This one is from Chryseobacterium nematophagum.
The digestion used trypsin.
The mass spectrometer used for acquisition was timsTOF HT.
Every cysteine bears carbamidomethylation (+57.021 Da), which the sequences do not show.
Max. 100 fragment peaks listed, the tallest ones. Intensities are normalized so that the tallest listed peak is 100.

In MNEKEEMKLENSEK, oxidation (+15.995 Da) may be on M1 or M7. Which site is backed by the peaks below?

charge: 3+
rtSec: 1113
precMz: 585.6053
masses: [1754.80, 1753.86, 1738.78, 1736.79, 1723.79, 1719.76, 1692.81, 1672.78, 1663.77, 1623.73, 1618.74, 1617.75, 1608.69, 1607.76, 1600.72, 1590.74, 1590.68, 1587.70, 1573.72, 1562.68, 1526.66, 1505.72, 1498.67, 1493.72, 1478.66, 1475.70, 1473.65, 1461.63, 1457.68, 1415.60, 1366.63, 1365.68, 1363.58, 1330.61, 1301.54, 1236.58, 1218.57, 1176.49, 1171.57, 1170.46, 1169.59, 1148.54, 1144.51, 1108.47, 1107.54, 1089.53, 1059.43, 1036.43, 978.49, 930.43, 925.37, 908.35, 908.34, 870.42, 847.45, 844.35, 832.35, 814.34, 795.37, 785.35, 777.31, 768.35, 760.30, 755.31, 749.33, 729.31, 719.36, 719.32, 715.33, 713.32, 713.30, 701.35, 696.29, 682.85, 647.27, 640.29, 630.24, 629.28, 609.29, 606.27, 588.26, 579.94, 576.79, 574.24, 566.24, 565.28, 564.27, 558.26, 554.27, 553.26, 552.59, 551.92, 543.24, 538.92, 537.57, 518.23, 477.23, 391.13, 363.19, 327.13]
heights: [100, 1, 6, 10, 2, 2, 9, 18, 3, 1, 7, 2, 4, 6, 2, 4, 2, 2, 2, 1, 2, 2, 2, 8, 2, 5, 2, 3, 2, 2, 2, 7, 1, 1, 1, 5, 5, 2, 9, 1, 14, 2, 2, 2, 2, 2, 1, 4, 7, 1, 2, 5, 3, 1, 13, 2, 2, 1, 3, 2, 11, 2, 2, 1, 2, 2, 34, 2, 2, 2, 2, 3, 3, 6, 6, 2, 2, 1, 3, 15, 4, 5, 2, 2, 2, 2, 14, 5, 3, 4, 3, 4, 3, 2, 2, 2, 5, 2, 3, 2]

The modification is on M1: M[Oxidation]NEKEEMKLENSEK. Looking at b6 at 777.31, y8 at 978.49 and y12 at 1493.72, the match is with M1, not with M7.

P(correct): 0.99
Explained peaks:
* 363.19 = y3 +SEK
* 477.23 = y4 +N
* 606.27 = y5 +E
* 719.36 = y6 +L
* 847.45 = y7 +K
* 978.49 = y8 +M
* 1107.54 = y9 +E
* 554.27 = y9²⁺
* 1236.58 = y10 +E
* 682.85 = y11²⁺ +K
* 1493.72 = y12 +E
* 1607.76 = y13 +N
* 391.13 = b3 +M[Oxidation]NE
* 777.31 = b6 +KEE
* 908.35 = b7 +M
* 1036.43 = b8 +K
* 1608.69 = b13
* 588.26 = y5-H2O
* 701.35 = y6-H2O
* 1089.53 = y9-H2O
* 1218.57 = y10-H2O
* 1475.70 = y12-H2O
* 1590.74 = y13-NH3
* 795.37 = y13-H2O²⁺
* 327.13 = b3-CH4SO
* 630.24 = b5-H2O
* 760.30 = b6-NH3
* 844.35 = b7-CH4SO
* 1461.63 = b12-H2O
* 1590.68 = b13-H2O
* 564.27 = precursor-CH4SO³⁺
* 579.94 = precursor-NH3³⁺
* 1754.80 = precursor
* 518.23 = int(KEEM)